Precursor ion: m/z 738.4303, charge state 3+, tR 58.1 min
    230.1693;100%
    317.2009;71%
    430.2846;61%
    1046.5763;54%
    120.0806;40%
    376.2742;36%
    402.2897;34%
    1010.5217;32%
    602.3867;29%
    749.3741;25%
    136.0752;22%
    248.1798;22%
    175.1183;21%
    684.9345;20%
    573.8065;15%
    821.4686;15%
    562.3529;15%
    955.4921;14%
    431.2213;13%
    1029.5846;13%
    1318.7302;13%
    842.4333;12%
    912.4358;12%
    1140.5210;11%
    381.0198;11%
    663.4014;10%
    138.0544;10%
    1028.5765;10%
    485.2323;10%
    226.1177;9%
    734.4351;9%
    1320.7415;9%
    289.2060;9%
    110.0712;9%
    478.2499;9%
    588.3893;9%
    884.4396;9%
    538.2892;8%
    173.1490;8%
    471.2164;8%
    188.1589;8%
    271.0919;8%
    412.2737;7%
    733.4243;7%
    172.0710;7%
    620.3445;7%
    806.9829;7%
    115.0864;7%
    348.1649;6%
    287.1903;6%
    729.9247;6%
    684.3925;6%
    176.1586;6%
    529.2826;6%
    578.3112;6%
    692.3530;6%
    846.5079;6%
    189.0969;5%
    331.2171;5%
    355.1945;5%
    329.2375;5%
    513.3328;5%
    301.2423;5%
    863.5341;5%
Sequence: [TMT6plex]-TTSTLLK[TMT6plex]PAPSGLPSER
Reliability: 90%
Mods: a TMT 6/10/11-plex tag on the N-terminus and a TMT 6/10/11-plex tag on K7
Chemical formula: C92[13C]8H171N23[15N]2O30
Monoisotopic mass: 2212.2833 Da
Mass error: -6.4 ppm
Intensity explained: 24%
Bonds covered: 8 of 16
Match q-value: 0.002
Organism: Mus musculus
Measured neutral mass: 2212.269 Da
Residues the ladder does not order: T2-T4, P8-A9, P10-G12, L13-E16
Fragment annotation: {"y(1)": 175.1183, "tag ion": 230.1693, "b(1)": 331.2171, "y(4)-NH3": 471.2164, "b(7)²⁺": 602.3867, "b(4)": 620.3445, "y(11)²⁺": 684.3925, "b(5)": 733.4243, "b(12)²⁺": 806.9829, "y(8)": 842.4333, "b(6)": 846.5079, "y(10)": 1010.5217}

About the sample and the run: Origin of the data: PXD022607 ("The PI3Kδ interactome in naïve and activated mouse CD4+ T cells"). The sample was taken from Mus musculus. Recorded for this sample: material: CD4+ T cell blasts; extract: streptavidin affinity purification; mixed: p110δ-AviTag vs control pull-down, unstimulated vs TCR-stimulated. The protease here was trypsin. Peptides were fragmented with HCD and the spectra were recorded on Q Exactive Plus.